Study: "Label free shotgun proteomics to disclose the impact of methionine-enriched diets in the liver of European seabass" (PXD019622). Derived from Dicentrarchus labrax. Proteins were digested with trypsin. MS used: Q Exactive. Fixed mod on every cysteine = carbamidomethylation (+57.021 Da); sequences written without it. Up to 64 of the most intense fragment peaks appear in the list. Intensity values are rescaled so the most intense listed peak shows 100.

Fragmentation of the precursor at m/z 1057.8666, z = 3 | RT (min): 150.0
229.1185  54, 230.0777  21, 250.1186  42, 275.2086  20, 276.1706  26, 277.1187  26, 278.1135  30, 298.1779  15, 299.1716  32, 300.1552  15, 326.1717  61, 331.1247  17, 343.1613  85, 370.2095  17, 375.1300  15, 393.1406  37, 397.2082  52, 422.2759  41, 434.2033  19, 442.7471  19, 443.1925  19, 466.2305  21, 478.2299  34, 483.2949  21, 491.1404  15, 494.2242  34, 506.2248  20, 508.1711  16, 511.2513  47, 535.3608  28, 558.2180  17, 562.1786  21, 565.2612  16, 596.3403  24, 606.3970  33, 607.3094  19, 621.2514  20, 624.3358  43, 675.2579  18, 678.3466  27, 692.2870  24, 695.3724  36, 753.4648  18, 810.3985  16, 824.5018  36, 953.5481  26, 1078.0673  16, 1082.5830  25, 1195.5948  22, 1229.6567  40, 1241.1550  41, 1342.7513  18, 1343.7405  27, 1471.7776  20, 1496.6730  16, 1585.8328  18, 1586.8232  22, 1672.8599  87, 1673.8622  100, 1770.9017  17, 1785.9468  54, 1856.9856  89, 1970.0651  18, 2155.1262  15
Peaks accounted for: 229.1185 is b2 | 230.0777 is int. DN | 250.1186 is int. NY-CO | 275.2086 is y2 | 276.1706 is int. FK | 277.1187 is int. FE | 278.1135 is int. NY | 299.1716 is int. IAN | 300.1552 is int. DIA | 326.1717 is int. PDI | 331.1247 is int. SNE | 343.1613 is b3 | 370.2095 is int. ANIA | 393.1406 is int. DNY | 397.2082 is int. APDI | 422.2759 is y3 | 478.2299 is a4 | 506.2248 is b4 | 508.1711 is int. DNYD | 511.2513 is int. PDIAN | 535.3608 is y4 | 606.3970 is y5 | 621.2514 is b5 | 624.3358 is int. PDIANI | 675.2579 is b6-NH3 | 692.2870 is b6 | 753.4648 is y6 | 824.5018 is y7 | 953.5481 is y8 | 1078.0673 is y19^2 | 1082.5830 is y9 | 1229.6567 is y10 | 1342.7513 is y11 | 1471.7776 is y12 | 1585.8328 is y13 | 1586.8232 is y13 13C | 1672.8599 is y14 | 1673.8622 is y14 13C | 1785.9468 is y15 | 1856.9856 is y16 | 1970.0651 is y17 | 2155.1262 is y19
What it could be:
- LDNYDAPDIANIAISNELFEEAFAIFKK, very high
Modifications: none | Chemical formula: C146H219N33O46 | Theoretical neutral mass: 3170.5812 Da | Precursor error: -1.0 ppm | Intensity explained: 75% | Bonds covered: 22 of 27 | Observed mass: 3170.578 Da | Order not fixed by the main ion series: L1-D2, P7-I9, A10-N11